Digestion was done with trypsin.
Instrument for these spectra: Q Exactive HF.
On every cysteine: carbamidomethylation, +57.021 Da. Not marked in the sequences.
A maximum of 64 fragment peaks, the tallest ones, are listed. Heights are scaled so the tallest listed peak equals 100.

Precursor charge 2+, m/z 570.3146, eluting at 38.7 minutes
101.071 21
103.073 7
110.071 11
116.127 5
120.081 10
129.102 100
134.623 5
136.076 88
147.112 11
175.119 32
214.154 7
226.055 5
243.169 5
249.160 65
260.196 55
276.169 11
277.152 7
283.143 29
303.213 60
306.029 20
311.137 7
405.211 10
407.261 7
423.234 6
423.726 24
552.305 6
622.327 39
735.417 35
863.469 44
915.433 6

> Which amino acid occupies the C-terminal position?
R, that is, arginine.

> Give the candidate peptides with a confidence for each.
1) YIQIGFDKR, probability 99%

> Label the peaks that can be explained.
Y immonium 136.08; a2 249.16; y2 303.21; y7 863.47; y5 622.33; y6 735.42; y1 175.12; y7-NH3 2+ 423.73; Q immonium 101.07; F immonium 120.08; b3 405.21; b2 277.15; y7-H2O 2+ 423.23

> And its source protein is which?
Unconventional myosin-Vb (MYO5B, Q9ULV0), residues 223 to 231.

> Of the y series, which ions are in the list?
y1, y2, y5, y6 and y7.

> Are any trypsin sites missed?
Yes, 1: after K8.

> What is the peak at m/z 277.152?
The peak at m/z 277.152 belongs to b2, i.e. the first 2 residues (YI), charge 1+.